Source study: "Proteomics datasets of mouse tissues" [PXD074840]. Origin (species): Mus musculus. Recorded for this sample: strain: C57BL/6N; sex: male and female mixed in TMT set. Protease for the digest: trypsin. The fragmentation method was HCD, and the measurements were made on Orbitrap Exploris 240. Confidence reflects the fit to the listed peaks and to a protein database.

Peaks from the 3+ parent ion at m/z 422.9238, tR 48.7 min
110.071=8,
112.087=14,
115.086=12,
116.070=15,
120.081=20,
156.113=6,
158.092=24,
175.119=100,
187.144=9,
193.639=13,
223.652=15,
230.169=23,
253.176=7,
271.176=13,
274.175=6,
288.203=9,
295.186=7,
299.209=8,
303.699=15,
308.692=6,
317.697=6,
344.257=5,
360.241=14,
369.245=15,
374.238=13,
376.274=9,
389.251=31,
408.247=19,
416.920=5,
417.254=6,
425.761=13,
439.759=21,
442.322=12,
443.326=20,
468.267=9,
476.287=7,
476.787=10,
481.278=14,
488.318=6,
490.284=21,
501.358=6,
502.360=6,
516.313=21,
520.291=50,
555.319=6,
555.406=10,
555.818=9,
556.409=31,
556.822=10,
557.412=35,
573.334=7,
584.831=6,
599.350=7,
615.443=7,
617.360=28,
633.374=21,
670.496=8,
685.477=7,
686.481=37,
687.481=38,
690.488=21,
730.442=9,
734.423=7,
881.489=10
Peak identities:
* 175.119 = y1 +R
* 288.203 = y2 +L
* 389.251 = y3 +T
* 520.291 = y4 +M
* 633.374 = y5 +L
* 734.423 = y6 +T
* 881.489 = y7 +F
* 193.639 = b1^2 +[+229.1629]-R
* 317.697 = b3^2 +FT
* 374.238 = b4^2 +L
* 439.759 = b5^2 +M
* 490.284 = b6^2 +T
* 158.092 = y1-NH3
* 271.176 = y2-NH3
* 516.313 = b2-NH3
* 617.360 = b3-NH3
* 308.692 = b3-H2O^2
* 730.442 = b4-NH3
* 481.278 = b6-H2O^2
* 416.920 = p-H2O^3
* 112.087 = imm R-NH3
* 120.081 = imm F
* 230.169 = tag ion
* 417.254 = p-H2O^3 isotope
Best candidate: [+229.1629]-RFTLMTLR
Conf.: 0.99
Alternative assignments: none found
Modified residues: a TMT 6/10/11-plex tag on the N-terminus; Error: +1.2 ppm; Explained intensity: 49%; Bond coverage: 7 of 7; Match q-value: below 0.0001; Measured neutral mass: 1265.750 Da; Stretches of unproven order: none